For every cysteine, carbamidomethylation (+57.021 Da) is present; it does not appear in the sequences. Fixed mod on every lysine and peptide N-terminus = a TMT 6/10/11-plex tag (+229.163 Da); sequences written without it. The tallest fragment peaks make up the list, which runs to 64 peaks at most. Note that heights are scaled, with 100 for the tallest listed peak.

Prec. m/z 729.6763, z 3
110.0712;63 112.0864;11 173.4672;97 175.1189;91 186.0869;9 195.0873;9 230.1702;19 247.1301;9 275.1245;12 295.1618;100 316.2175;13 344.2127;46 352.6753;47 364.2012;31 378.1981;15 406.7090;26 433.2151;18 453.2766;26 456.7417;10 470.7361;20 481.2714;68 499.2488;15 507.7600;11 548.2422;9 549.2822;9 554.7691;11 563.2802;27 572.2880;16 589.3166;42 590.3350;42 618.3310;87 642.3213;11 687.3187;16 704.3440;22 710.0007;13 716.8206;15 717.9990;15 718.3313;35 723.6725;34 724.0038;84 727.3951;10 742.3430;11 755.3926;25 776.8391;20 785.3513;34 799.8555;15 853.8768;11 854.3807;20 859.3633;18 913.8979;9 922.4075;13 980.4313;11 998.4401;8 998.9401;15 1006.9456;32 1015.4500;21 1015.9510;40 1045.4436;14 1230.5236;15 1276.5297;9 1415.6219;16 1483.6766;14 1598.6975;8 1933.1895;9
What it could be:
1. NHHHGQGQWGDDGSNRR | 99%
Modified residues: only the fixed ones | Molecular formula: C86[13C]4H132N35[15N]O29 | Calculated mass: 2186.0065 Da | Matched intensity: 78% | Backbone bonds with an ion: 11 of 16 | Observed mass: 2186.007 Da
Fragment ions:
175.1189  y1
589.3166  y5
295.1618  y5++
704.3440  y6
352.6753  y6++
716.8206  y13++
785.3513  y14++
853.8768  y15++
922.4075  y16++
344.2127  b1
481.2714  b2
618.3310  b3
755.3926  b4
378.1981  b4++
406.7090  b5++
470.7361  b6++
499.2488  b7++
563.2802  b8++
1483.6766  b11
742.3430  b11++
1598.6975  b12
799.8555  b12++
1006.9456  b16++
572.2880  y5-NH3
687.3187  y6-NH3
859.3633  y8-NH3
1045.4436  y9-NH3
1230.5236  y11-NH3
776.8391  y14-NH3++
913.8979  y16-NH3++
554.7691  b8-NH3++
998.4401  b16-NH3++
316.2175  a1
453.2766  a2
590.3350  a3
727.3951  a4
723.6725  precursor-H2O+++
724.0038  precursor-NH3+++
186.0869  GQ internal
195.0873  HG internal
247.1301  HH-CO internal
275.1245  HH internal
110.0712  Imm-H
112.0864  Imm-R-NH3
230.1702  cleaved tag
854.3807  y15++ M+1
998.9401  b16-NH3++ M+1

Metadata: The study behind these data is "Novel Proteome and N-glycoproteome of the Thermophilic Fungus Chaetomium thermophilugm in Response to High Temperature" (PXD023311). The sample derives from Thermochaetoides thermophila. Experimental condition: strain: CGMCC 3.17990; material: mycelium; medium: CCM medium; time: 3 days growth; temperature: 30, 50 and 55 °C mixed in one TMT set; fraction: 4. Proteins were proteolysed with trypsin. Which instrument and fragmentation? Q Exactive Plus and HCD.